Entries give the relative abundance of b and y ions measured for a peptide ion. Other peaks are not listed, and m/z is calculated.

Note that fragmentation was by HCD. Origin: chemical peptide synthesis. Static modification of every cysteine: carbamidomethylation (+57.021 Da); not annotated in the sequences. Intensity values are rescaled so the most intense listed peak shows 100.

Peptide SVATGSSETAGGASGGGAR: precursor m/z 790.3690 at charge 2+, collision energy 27
175.1190=5 <y1>
187.1077=32 <b2>
246.1561=2 <y2>
258.1448=25 <b3>
303.1775=4 <y3>
359.1925=19 <b4>
360.1990=8 <y4>
416.2140=6 <b5>
417.2205=15 <y5>
503.2460=7 <b6>
504.2525=28 <y6>
539.2496=2 <y13^2>
575.2896=12 <y7>
582.7656=2 <y14^2>
590.2780=3 <b7>
611.2764=7 <y15^2>
632.3110=26 <y8>
661.8002=50 <y16^2>
689.3325=100 <y9>
697.3187=59 <y17^2>
719.3206=6 <b8>
746.8530=2 <y18^2>
760.3696=56 <y10>
820.3683=7 <b9>
861.4173=68 <y11>
891.4054=6 <b10>
948.4269=3 <b11>
990.4599=32 <y12>
1005.4484=2 <b12>
1076.4855=3 <b13>
1077.4919=47 <y13>
1163.5175=2 <b14>
1164.5239=27 <y14>
1220.5389=1 <b15>
1221.5454=54 <y15>
1277.5604=1 <b16>
1322.5931=22 <y16>
1393.6302=15 <y17>
1405.6190=1 <b18>

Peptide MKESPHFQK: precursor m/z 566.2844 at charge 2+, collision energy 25
147.1128=11 <y1>
260.1427=28 <b2>
389.1853=9 <b3>
422.2398=7 <y3>
493.2317=8 <b8^2>
500.7642=35 <y8^2>
656.3515=29 <y5>
743.3835=33 <y6>
872.4261=100 <y7>

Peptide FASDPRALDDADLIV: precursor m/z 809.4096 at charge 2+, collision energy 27
118.0863=1 <y1>
219.1128=11 <b2>
231.1703=24 <y2>
306.1448=3 <b3>
344.2544=1 <y3>
421.1718=12 <b4>
544.7540=3 <b10^2>
580.2725=3 <b11^2>
637.7860=100 <b12^2>
694.3281=44 <b13^2>
750.8701=6 <b14^2>
858.4468=3 <b8>
973.4738=3 <b9>
1088.5007=3 <b10>
1159.5378=4 <b11>
1197.6473=6 <y11>
1274.5648=44 <b12>
1387.6488=47 <b13>

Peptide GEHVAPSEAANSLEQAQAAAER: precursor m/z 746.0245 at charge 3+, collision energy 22
175.1190=21 <y1>
304.1616=36 <y2>
324.1302=6 <b3>
375.1987=62 <y3>
404.1852=8 <b8^2>
422.7172=15 <y8^2>
423.1987=7 <b4>
439.7038=26 <b9^2>
446.2358=60 <y4>
475.2223=24 <b10^2>
487.2385=12 <y9^2>
494.2358=19 <b5>
517.2729=57 <y5>
532.2438=17 <b11^2>
543.7805=8 <y10^2>
575.7598=63 <b12^2>
587.2966=14 <y11^2>
632.3018=31 <b13^2>
644.3180=18 <y12^2>
645.3315=94 <y6>
696.8231=38 <b14^2>
716.3686=79 <y7>
760.8524=35 <b15^2>
796.3710=58 <b16^2>
807.3632=10 <b8>
844.4272=81 <y8>
860.4003=74 <b17^2>
878.4003=18 <b9>
895.9188=66 <b18^2>
931.4374=20 <b19^2>
949.4374=23 <b10>
973.4697=100 <y9>
1063.4803=17 <b11>
1086.5538=16 <y10>
1150.5123=14 <b12>
1173.5858=12 <y11>
1263.5964=16 <b13>

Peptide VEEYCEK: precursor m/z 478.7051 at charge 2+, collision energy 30
147.1128=43 <y1>
229.1183=37 <b2>
276.1554=6 <y2>
436.1860=40 <y3>
599.2494=39 <y4>
728.2920=100 <y5>
857.3345=90 <y6>